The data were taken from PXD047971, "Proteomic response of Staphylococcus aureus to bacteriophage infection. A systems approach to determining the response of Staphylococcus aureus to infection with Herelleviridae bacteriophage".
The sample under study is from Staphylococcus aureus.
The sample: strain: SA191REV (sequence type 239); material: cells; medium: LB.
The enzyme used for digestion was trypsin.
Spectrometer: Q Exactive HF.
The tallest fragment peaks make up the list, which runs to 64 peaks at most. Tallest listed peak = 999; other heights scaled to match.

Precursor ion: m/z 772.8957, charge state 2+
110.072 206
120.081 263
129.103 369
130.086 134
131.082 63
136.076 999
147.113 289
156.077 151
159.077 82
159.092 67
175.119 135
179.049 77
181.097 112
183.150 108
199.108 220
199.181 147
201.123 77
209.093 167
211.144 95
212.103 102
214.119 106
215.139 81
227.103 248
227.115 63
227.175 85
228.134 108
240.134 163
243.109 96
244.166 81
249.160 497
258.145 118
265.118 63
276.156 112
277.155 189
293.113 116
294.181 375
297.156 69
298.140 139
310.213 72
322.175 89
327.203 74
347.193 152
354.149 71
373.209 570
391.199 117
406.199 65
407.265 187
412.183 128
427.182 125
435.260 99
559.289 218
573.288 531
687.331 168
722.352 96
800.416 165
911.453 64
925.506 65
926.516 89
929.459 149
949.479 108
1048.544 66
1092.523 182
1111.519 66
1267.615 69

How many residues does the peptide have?
A total of 13 residues.

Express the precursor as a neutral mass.
Multiplying (m/z − 1.00728) by 2 gives a neutral mass of 1543.777 Da.

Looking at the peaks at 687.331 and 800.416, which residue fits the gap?
Observed 113.085, residue mass 113.084, matched to leucine or isoleucine (L/I).

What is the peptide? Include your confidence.
EPILYEINPEAEK, almost certain

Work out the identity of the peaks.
{"immonium Y": 136.076, "y5": 573.288, "y1-H2O": 129.103, "y1": 147.113, "b2": 227.103, "a2": 199.108, "y9": 1092.523, "y6": 687.331, "b2-H2O": 209.093, "y7": 800.416, "y3": 347.193, "y8": 929.459, "internal PEA": 298.140, "y1-NH3": 130.086, "internal NPEA": 412.183, "internal PEAE": 427.182, "y2-H2O": 258.145, "y2": 276.156, "b4-H2O": 435.260, "b3-H2O": 322.175, "internal LYE": 406.199, "y8-H2O": 911.453}

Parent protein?
Ribulokinase (araB, P63549), residues 497 to 509.